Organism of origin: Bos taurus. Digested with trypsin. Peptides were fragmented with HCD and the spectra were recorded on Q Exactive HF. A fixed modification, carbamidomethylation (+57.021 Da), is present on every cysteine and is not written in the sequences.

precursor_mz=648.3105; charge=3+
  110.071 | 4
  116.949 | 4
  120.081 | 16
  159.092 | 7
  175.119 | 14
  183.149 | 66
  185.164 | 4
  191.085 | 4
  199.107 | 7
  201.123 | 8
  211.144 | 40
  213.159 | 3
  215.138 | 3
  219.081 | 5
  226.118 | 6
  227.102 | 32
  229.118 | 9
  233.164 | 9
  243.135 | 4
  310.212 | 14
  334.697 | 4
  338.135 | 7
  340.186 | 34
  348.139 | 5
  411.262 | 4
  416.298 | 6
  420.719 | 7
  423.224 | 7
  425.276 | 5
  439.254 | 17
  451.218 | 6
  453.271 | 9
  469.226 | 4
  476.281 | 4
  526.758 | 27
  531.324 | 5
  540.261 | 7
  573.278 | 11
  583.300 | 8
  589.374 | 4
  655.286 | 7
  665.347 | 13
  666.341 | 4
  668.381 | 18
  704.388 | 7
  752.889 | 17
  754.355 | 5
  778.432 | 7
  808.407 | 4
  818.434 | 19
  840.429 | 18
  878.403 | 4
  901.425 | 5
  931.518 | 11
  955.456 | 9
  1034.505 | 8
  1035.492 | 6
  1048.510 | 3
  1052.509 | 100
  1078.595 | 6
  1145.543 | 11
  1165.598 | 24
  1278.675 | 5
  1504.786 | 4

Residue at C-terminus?
Arginine [R].

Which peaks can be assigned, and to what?
175.119 [y1]; 540.261 [y4]; 655.286 [y5]; 754.355 [y6]; 901.425 [y7]; 451.218 [y7 2+]; 1145.543 [y9]; 573.278 [y9 2+]; 229.118 [b2]; 878.403 [b8-NH3]; 201.123 [a2]; 110.071 [imm(H)]; 120.081 [imm(F)]; 159.092 [imm(W)]

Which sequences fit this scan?
IDPQTGWPFFVDHNNR (confidence 99%)

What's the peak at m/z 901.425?
The peak at m/z 901.425 belongs to y7, i.e. the last 7 residues (FVDHNNR), charge 1+.

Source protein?
BAG family molecular chaperone regulator 3 (BAG3, F1MIU2), residues 32 to 47.